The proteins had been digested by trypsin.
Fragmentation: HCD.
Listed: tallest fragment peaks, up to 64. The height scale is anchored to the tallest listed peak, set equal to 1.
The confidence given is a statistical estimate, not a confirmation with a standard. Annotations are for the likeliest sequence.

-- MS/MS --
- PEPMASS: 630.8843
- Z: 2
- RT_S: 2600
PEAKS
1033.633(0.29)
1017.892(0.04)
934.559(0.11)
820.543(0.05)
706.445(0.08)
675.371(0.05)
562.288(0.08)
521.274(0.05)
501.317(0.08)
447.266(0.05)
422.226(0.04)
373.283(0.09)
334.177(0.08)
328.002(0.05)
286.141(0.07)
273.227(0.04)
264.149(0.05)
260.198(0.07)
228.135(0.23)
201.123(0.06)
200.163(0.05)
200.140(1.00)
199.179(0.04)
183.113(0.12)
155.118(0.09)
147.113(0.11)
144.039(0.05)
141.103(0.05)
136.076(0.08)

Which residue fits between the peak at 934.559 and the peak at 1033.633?
Delta = 99.074; match: valine (V) (residue mass 99.068).

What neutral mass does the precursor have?
1259.754 Da, from (m/z − 1.00728) × 2.

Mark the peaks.
147.113 (y1+ +K); 260.198 (y2+ +L); 373.283 (y3+ +L); 934.559 (y8+); 1033.633 (y9+ +V); 228.135 (b2+ +NI); 200.140 (a2+); 286.141 (internal DLG); 334.177 (internal LGY); 136.076 (immonium Y)

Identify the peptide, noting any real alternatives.
NIVDLGYILLK (almost certain)

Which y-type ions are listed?
y1, y2, y3, y8 and y9.

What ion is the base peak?
The ion a2+ gives the peak at m/z 200.140; it corresponds to the first 2 residues (NI), charge 1+, minus CO.

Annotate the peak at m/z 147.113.
Peak m/z 147.113 -> y1+: the last residue (K), charge 1+.

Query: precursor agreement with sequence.
From the calculated m/z, 630.8817, an error of +4.1 ppm follows.